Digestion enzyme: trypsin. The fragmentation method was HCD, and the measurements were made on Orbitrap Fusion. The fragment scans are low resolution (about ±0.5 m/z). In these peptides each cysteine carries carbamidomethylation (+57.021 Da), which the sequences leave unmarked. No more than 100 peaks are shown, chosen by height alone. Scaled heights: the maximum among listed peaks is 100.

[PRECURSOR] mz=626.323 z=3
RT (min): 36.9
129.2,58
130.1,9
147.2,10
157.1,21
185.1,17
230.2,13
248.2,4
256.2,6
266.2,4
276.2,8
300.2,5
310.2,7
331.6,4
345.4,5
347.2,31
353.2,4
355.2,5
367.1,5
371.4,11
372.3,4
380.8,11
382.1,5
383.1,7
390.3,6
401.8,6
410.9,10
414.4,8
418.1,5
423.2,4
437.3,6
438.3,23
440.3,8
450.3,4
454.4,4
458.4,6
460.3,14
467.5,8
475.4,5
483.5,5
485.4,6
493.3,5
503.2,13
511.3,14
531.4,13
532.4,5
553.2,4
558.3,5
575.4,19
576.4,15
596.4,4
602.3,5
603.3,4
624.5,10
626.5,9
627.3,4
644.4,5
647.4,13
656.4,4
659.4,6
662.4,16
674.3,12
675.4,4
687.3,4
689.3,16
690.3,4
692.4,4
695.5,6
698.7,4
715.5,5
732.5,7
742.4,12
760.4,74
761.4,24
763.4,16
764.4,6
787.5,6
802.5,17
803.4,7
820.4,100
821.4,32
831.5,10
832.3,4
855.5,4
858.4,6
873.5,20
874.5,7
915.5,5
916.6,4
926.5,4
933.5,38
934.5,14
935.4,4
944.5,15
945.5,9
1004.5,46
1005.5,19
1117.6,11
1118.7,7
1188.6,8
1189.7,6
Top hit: TKCDALAIAIGTSHGAYK
How sure: 0.99
Modifications: only the fixed ones | Formula: C81H133N23O26S | Calculated monoisotopic mass: 1875.9513 Da | Share of listed intensity explained: 62% | Cleavages seen: 13 of 17 | Measured neutral mass: 1875.947 Da
What each peak is:
820.4: y8+
760.4: b7+
129.2: y1-H2O+
1004.5: y10+
933.5: y9+
821.4: y8+ M+1
761.4: b7+ M+1
438.3: y4+
873.5: b8+
1005.5: y10+ M+1
575.4: y5+
802.5: y8-H2O+
662.4: y6+
763.4: y7+
689.3: b6+
944.5: b9+
934.5: y9+ M+1
503.2: y10++
230.2: b2+
742.4: b7-H2O+
1117.6: y11+
380.8: b7++
147.2: y1+
410.9: y8++
945.5: b9+ M+1
467.5: y9++
1188.6: y12+
310.2: y2+
1118.7: y11+ M+1
874.5: b8+ M+1
437.3: b8++
390.3: b3+
764.4: y7+ M+1
1189.7: y12+ M+1
915.5: y9-H2O+
644.4: y6-H2O+
690.3: b6+ M+1
926.5: b9-H2O+
855.5: b8-H2O+